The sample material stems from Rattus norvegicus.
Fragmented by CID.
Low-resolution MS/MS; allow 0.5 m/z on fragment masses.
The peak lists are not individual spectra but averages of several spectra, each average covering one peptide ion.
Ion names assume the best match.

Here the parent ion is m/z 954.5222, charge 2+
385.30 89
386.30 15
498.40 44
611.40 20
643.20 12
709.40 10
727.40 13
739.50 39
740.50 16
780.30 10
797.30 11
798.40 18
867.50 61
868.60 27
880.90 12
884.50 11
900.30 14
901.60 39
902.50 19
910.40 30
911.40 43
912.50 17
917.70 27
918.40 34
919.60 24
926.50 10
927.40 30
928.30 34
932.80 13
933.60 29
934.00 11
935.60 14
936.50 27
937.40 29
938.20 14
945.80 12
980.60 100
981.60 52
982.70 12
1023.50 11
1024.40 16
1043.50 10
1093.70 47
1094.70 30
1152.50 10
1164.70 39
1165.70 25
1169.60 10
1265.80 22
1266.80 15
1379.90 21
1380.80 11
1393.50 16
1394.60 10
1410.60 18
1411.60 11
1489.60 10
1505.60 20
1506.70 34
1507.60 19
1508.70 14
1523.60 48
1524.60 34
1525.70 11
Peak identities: 980.60 -> y8, 385.30 -> y3, 867.50 -> y7, 981.60 -> y8+i, 1093.70 -> y9, 498.40 -> y4, 911.40 -> b8-NH3, 1164.70 -> y10, 739.50 -> y6, 1506.70 -> b13-NH3, 928.30 -> b8, 910.40 -> b8-H2O, 1094.70 -> y9+i, 868.60 -> y7+i, 1165.70 -> y10+i, 1265.80 -> y11, 1379.90 -> y12, 611.40 -> y5, 1507.60 -> b13-NH3+i, 798.40 -> b7-NH3, 1410.60 -> b12, 912.50 -> b8-NH3+i, 740.50 -> y6+i, 1024.40 -> b9-NH3, 386.30 -> y3+i, 1266.80 -> y11+i, 643.20 -> b5, 1023.50 -> b9-H2O, 797.30 -> b7-H2O, 1411.60 -> b12+i, 1380.80 -> y12+i, 1169.60 -> b10, 1152.50 -> b10-NH3
Top hit: C[+39.9949]KQENTAILQQLLPLR
Match confidence: 0.99
Theoretical neutral mass: 1907.0299 Da | Explained intensity: 62% | Cleavages seen: 10 of 15 | Protein: Neurolysin, mitochondrial (Nln, P42676) | Order taken from the database: C1-E4, P14-R16